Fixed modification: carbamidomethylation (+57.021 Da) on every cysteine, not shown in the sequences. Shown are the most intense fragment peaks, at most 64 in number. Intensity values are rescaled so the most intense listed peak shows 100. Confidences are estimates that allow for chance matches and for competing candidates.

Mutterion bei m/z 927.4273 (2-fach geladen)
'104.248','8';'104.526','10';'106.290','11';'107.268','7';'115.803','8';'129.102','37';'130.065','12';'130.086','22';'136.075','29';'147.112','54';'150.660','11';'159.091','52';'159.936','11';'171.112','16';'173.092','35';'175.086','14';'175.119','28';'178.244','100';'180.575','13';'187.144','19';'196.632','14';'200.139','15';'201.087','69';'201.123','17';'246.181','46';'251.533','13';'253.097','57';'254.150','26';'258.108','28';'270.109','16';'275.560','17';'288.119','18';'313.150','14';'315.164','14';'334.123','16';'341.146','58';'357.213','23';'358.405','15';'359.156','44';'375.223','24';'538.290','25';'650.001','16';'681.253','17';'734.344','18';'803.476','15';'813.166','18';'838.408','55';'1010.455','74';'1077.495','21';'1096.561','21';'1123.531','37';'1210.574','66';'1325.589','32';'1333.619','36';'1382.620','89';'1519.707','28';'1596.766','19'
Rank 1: AEGTLGN[Deamidated]SIGDNWYEVK
Assignment confidence: 99%
Alternatives: none
Elemental formula: C81H120N20O30; Theoretical neutral mass: 1852.8479 Da; Precursor mass error: -4.2 ppm; Share of listed intensity explained: 61%; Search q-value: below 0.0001; Precursor neutral mass: 1852.840 Da; Order taken from the database: A1-E2, G10-D11, N12-W13
Identified fragments:
1382.620  y12+
1010.455  y8+
201.087  b2+
1210.574  y10+
341.146  b4-H2O+
838.408  y6+
147.112  y1+
159.091  imm W
246.181  y2+
359.156  b4+
1123.531  y9+
129.102  y1-H2O+
173.092  a2+
1325.589  y11+
136.075  imm Y
258.108  b3+
538.290  y4+
375.223  y3+
357.213  y3-H2O+
130.086  y1-NH3+
1596.766  y14+
288.119  internal EGT
201.123  internal SI
171.112  internal LG
270.109  internal EGT-H2O

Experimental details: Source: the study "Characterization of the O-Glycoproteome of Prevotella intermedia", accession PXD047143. The sample derives from Prevotella intermedia ATCC 25611 = DSM 20706. Sample details: strain: ATCC 25611. Peptides were produced with trypsin as the protease. For these measurements the instrument was Orbitrap Fusion Lumos.